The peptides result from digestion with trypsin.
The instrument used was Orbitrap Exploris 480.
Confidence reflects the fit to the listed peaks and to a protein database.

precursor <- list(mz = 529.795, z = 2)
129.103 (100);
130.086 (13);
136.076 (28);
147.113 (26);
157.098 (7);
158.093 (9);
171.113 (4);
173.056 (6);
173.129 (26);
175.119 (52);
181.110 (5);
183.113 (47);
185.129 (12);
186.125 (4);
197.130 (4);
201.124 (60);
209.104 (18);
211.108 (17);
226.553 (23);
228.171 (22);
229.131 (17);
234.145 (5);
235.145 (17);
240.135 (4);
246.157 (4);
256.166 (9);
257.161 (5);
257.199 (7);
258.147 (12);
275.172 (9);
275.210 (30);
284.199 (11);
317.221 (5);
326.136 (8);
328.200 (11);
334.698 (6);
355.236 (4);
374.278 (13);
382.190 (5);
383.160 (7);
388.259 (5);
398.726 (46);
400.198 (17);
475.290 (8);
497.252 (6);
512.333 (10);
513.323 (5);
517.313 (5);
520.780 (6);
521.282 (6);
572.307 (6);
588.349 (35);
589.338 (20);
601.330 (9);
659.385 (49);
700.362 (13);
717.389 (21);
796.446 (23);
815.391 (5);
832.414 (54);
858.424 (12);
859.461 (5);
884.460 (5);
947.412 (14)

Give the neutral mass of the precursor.
1057.575 Da, from (m/z − 1.00728) × 2.

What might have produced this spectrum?
YVHAALTRQ
How sure: 90%

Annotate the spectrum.
659.385 is y6, 398.726 is y7^2, 588.349 is y5, 136.076 is immonium Y, 796.446 is y7, 235.145 is a2, 400.198 is b3, 256.166 is int AAL, 521.282 is precursor-NH3^2, 517.313 is y4, 382.190 is b3-H2O

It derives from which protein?
Carbohydrate ABC transporter substrate-binding protein, CUT1 family (Ferpe_0504, H9UAU9), residues 388 to 396.

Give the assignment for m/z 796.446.
m/z 796.446 is identified as y7, representing the last 7 residues (HAALTRQ), charge 1+.